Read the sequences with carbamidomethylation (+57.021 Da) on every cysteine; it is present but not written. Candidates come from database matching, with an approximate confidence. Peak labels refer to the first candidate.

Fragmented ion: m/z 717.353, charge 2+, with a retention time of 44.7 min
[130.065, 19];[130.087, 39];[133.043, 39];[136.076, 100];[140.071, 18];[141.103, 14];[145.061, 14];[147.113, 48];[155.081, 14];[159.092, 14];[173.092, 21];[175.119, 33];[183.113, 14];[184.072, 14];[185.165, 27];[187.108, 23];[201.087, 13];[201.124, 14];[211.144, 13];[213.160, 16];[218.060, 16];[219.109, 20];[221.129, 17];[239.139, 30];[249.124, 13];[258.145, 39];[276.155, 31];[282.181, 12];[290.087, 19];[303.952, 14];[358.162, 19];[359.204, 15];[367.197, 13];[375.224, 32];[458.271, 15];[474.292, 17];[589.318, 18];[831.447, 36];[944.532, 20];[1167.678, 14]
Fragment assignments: y1 (147.113), y2 (276.155), y3 (375.224), y4 (474.292), y5 (589.318), y7 (831.447), y8 (944.532), b2 (145.061), y1-17 (130.087), y2-18 (258.145), b3-18 (184.072), LED internal (358.162), Imm-C(cam) (133.043)
Top candidate: GSGCQLLEDVVEK
Chance of being right: 0.99
Modifications: only the fixed ones
Monoisotopic mass: 1432.6868 Da
Intensity explained: 40%
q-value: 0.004
Termini: one end was not made by the enzyme
Stretches of unproven order: G1-S2, G3-Q5, L7-E8

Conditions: The sample comes from Equus caballus. Recorded for this sample: material: synovial fluid; health: osteochondrosis; extract: ProteoMiner low-abundance protein enrichment, on-bead tryptic digest. For digestion, trypsin was used. Instrument of acquisition: Q Exactive.